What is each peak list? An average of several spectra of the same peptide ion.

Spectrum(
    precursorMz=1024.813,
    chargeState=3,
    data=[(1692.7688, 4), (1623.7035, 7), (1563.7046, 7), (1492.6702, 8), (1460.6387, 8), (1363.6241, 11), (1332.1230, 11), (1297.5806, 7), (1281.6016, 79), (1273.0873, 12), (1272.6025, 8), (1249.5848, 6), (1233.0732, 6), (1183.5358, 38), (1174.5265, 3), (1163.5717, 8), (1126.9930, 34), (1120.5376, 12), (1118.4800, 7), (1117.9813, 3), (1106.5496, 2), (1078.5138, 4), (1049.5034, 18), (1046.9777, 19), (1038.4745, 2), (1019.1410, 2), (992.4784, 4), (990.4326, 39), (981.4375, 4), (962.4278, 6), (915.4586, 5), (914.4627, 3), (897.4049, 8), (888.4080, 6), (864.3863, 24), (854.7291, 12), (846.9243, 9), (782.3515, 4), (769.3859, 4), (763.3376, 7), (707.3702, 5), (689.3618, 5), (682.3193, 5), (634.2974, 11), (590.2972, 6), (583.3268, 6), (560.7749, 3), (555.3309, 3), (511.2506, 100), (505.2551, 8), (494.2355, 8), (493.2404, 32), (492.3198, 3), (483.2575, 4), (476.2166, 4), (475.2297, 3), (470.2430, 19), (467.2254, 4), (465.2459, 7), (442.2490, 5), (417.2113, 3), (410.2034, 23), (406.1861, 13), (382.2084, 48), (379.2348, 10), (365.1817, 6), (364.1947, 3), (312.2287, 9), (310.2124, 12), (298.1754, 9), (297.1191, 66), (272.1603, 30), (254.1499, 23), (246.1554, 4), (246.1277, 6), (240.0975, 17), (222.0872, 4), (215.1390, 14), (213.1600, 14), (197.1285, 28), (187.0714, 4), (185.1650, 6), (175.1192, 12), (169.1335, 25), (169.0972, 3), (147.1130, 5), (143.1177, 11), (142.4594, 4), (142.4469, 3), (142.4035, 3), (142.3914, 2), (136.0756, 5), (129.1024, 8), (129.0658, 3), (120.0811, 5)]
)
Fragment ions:
175.1192,y1
246.1554,y2
406.1861,y3
505.2551,y4
634.2974,y5
763.3376,y6
864.3863,y7
992.4784,y8
1049.5034,y9
1120.5376,y10
560.7749,y10²⁺
1249.5848,y11
1363.6241,y12
682.3193,y12²⁺
1492.6702,y13
1563.7046,y14
782.3515,y14²⁺
897.4049,y16²⁺
990.4326,y18²⁺
1046.9777,y19²⁺
1126.9930,y20²⁺
1183.5358,y21²⁺
1233.0732,y22²⁺
1281.6016,y23²⁺
1332.1230,y24²⁺
240.0975,b2
297.1191,b3
410.2034,b4
511.2506,b5
707.3702,b7
981.4375,y18-H2O²⁺
1038.4745,y19-NH3²⁺
1117.9813,y20-H2O²⁺
1118.4800,y20-NH3²⁺
1174.5265,y21-H2O²⁺
1272.6025,y23-H2O²⁺
1273.0873,y23-NH3²⁺
222.0872,b2-H2O
493.2404,b5-H2O
590.2972,b6-H2O
689.3618,b7-H2O
382.2084,a4
483.2575,a5
1019.1410,parent-NH3³⁺
129.0658,internal-AG
169.1335,internal-PV-CO
185.1650,internal-VL-CO
187.0714,internal-GE
197.1285,internal-PV
213.1600,internal-VL
215.1390,internal-LT
254.1499,internal-GLT-H2O
272.1603,internal-GLT
298.1754,internal-TPV
310.2124,internal-PVL
470.2430,internal-PVLC(cam)
583.3268,internal-PVLC(cam)I
494.2355,b5-H2O M+1
Assignment: E(pyro)QGLTPVLC(cam)IGETEAENEAGKTEEVC(cam)AR (confidence 99%)
Modified residues: cyclisation to pyroglutamate on E1, carbamidomethylation on C9 and carbamidomethylation on C26 | Chemical formula: C126H206N36O49S2 | Cleavages seen: 24 of 27 | Species: Escherichia coli

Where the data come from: Sample origin: Escherichia coli. Frag. method: HCD.